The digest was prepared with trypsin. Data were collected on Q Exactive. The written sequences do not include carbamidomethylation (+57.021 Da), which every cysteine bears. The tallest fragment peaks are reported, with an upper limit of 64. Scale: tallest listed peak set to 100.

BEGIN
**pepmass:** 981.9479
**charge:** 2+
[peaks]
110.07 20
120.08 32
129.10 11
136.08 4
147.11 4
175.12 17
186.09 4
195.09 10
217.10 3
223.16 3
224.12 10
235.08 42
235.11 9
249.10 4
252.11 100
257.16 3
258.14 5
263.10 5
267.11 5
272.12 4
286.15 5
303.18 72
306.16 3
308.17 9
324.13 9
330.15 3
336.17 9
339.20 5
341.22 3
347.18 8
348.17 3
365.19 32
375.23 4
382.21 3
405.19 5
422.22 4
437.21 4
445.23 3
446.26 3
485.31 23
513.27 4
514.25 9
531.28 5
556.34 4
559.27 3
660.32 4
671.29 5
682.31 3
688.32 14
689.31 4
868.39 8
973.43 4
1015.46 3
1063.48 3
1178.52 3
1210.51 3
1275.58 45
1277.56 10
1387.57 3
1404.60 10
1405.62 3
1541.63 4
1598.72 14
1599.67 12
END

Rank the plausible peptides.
{"NHIGHEPYFWYTDQR": "99%"}

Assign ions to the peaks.
immonium H = 110.07 | immonium F = 120.08 | immonium Y = 136.08 | y(1) = 175.12 | GH internal = 195.09 | a(2) = 224.12 | b(2)-NH3 = 235.08 | HE-H2O internal = 249.10 | b(2) = 252.11 | HE internal = 267.11 | y(2)-NH3 = 286.15 | y(2) = 303.18 | HIG internal = 308.17 | GHE internal = 324.13 | b(3)-H2O = 347.18 | b(3)-NH3 = 348.17 | b(3) = 365.19 | b(4)-NH3 = 405.19 | b(4) = 422.22 | IGHE internal = 437.21 | HIGH internal = 445.23 | a(5) = 531.28 | b(5) = 559.27 | b(6)-NH3 = 671.29 | y(5) = 682.31 | b(6) = 688.32 | y(6) = 868.39 | prec-NH3++ = 973.43 | y(7) = 1015.46 | y(8) = 1178.52 | y(9) = 1275.58 | y(10)-NH3 = 1387.57 | y(10) = 1404.60 | y(12) = 1598.72

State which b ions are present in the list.
b2, b3, b4, b5 and b6.

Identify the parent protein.
asparagine--tRNA ligase (NCU06457, Q7RYW2), residues 524 to 538.

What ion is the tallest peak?
Peak at m/z 252.11, assigned b(2): the first 2 residues (NH), charge 1+.

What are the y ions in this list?
y1, y2, y5, y6, y7, y8, y9, y10 and y12.